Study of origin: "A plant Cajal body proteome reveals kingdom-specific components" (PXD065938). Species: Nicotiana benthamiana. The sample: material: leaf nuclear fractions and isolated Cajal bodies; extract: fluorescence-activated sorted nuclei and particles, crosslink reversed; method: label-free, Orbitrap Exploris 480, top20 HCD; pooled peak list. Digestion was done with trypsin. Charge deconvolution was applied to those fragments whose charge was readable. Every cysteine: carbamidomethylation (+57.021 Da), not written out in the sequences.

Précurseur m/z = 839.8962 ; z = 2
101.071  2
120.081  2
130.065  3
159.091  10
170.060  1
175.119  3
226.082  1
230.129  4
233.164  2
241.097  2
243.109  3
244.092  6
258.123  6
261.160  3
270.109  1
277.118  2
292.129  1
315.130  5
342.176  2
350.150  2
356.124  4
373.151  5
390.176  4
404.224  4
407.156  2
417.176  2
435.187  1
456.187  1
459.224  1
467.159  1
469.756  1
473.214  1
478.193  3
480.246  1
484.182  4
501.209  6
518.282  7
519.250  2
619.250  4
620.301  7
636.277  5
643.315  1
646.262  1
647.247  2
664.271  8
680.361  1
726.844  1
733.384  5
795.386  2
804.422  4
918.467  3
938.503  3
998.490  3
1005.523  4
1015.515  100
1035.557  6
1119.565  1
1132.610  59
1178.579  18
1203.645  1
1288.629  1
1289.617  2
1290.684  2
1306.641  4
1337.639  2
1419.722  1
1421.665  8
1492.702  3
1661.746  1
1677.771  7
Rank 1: WADQYPNALTDTQR
Conf.: confident, 99%
Theoretical neutral mass: 1677.7747 Da
Intensity explained: 62%
Backbone bonds with an ion: 12 of 13
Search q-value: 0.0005
Order not shown by the fragments: T12-Q13
Annotation: 175.119 is y1, 404.224 is y3, 519.250 is y4, 620.301 is y5, 733.384 is y6, 804.422 is y7, 918.467 is y8, 1015.515 is y9, 1178.579 is y10, 1306.641 is y11, 1421.665 is y12, 1492.702 is y13, 258.123 is b2, 373.151 is b3, 501.209 is b4, 664.271 is b5, 998.490 is y9-NH3, 1288.629 is y11-H2O, 1289.617 is y11-NH3, 484.182 is b4-NH3, 646.262 is b5-H2O, 647.247 is b5-NH3, 230.129 is a2, 473.214 is a4, 636.277 is a5, 244.092 is DQ internal, 292.129 is QY internal, 315.130 is ADQ internal, 407.156 is DQY internal, 478.193 is ADQY internal, 101.071 is immonium Q, 159.091 is immonium W